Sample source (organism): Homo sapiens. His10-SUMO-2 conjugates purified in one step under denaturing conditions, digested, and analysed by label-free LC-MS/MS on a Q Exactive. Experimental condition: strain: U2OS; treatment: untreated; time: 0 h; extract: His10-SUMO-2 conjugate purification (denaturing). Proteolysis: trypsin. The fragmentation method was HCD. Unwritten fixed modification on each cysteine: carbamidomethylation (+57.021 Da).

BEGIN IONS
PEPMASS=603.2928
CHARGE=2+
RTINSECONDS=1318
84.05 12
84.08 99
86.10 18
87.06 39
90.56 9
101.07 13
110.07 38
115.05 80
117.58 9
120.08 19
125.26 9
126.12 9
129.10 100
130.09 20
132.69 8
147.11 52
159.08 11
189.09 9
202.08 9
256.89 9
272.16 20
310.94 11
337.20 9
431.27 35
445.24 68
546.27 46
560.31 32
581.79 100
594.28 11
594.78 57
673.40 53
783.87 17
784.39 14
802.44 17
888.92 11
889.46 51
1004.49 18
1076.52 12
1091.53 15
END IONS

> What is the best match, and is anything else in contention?
* (+43.01)-ASDSELERQK (confidence 99%)

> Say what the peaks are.
147.11 y1, 431.27 y3, 560.31 y4, 673.40 y5, 802.44 y6, 889.46 y7, 445.24 y7++, 1004.49 y8, 1091.53 y9, 546.27 y9++, 115.05 b1, 202.08 b2, 129.10 y1-H2O, 130.09 y1-NH3, 87.06 a1, 594.28 p-H2O++, 594.78 p-NH3++, 84.05 Imm-E-H2O, 84.08 Imm-K-NH3, 86.10 Imm-L/I, 101.07 Imm-Q

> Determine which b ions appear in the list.
b1 and b2.

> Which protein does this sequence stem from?
Plectin (PLEC, Q15149), residues 2038 to 2047.

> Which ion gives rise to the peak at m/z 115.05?
The signal at m/z 115.05 is annotated b1: the first residue (A), charge 1+.

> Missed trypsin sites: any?
The count is 1, after R8.